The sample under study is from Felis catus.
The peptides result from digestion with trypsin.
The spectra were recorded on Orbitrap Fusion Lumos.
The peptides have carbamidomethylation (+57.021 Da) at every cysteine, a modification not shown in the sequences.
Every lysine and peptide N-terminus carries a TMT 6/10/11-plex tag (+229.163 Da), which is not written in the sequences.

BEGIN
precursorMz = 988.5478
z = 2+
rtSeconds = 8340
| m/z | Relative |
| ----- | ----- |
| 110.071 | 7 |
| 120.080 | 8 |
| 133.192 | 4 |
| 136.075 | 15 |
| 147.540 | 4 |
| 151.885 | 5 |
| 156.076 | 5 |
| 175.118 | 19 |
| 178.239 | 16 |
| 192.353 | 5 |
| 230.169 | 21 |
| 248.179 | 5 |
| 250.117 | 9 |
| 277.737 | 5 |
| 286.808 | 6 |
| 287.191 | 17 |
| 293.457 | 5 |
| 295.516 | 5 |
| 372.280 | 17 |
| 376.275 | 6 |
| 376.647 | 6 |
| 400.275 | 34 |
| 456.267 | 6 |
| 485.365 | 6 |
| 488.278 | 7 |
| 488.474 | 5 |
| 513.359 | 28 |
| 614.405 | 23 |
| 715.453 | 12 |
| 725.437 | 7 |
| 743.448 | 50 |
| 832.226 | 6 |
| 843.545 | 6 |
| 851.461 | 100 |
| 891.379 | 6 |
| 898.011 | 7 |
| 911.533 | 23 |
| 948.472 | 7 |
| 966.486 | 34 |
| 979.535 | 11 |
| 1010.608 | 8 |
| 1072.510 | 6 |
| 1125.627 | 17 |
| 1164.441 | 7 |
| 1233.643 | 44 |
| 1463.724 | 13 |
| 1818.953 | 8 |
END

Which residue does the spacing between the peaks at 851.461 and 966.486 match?
The gap comes to 115.025. The residue that fits is asparagine (N) with deamidation, residue mass 115.027.

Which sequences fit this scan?
GLLTEPAVN(deam)SYLLAER (firm, 99%)

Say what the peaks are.
y7: 851.461
b5: 743.448
y11: 1233.643
b2: 400.275
y8: 966.486
b3: 513.359
b7: 911.533
b4: 614.405
cleaved tag: 230.169
y1: 175.118
b1: 287.191
a2: 372.280
b9: 1125.627
Imm-Y: 136.075
y13: 1463.724
a5: 715.453
parent-H2O++: 979.535
b8: 1010.608
b5-H2O: 725.437
y4: 488.278
y8-H2O: 948.472
a3: 485.365

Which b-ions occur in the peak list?
b1, b2, b3, b4, b5, b7, b8 and b9.

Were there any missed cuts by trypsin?
There are none.